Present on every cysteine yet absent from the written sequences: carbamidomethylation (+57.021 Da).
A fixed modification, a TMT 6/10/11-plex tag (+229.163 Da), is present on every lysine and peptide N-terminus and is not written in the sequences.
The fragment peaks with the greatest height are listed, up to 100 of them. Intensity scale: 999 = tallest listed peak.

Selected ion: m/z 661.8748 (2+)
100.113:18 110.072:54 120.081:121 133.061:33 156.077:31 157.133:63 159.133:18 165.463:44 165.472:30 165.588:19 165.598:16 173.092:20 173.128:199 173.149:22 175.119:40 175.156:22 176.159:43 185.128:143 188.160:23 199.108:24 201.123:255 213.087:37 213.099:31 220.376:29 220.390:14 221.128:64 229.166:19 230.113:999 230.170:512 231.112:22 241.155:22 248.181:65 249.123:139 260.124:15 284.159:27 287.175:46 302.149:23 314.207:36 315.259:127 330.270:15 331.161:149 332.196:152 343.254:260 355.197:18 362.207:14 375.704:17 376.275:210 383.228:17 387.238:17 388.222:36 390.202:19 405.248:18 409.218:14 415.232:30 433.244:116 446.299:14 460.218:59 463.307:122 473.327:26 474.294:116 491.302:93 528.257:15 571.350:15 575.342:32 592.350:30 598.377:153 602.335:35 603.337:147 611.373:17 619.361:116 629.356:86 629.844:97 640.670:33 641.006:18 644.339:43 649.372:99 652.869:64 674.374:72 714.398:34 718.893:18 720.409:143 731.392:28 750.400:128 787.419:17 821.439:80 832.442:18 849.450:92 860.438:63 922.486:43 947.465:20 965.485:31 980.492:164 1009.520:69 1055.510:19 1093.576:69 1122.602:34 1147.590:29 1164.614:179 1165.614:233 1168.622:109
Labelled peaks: y1 +K = 376.28; y2 +S = 463.31; y3 +E = 592.35; y4 +G = 649.37; y5 +A = 720.41; y6 +E = 849.45; y7 +M = 980.49; b1 +L = 343.25; b2 +M = 474.29; b3 +E = 603.34; b4 +A = 674.37; b5 +G = 731.39; b6 +E = 860.44; b7 +S = 947.47; a1 = 315.26; a2 = 446.30; a3 = 575.34; a6 = 832.44; precursor-H2O++ = 652.87; intact tag = 230.17
Best match: LMEAGESK, 99%
Modified residues: only the fixed ones
Calculated monoisotopic mass: 1321.7317 Da
Intensity explained: 30%
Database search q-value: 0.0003
Protein: Rubrerythrin family protein (DQK91_18445, A0A6P1ZBK7)
Taxon: Oceanidesulfovibrio marinus
Precursor neutral mass: 1321.735 Da
Order taken from the database: none

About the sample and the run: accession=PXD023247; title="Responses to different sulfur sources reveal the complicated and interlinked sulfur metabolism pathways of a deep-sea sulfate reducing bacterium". Sample source (organism): Oceanidesulfovibrio marinus. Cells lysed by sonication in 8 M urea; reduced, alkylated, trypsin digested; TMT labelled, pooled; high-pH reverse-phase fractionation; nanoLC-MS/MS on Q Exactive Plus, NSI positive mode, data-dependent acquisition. Experimental condition: run type: fraction series; strain: CS1; material: cells. Digest: trypsin. Run on Q Exactive Plus, fragmented with HCD.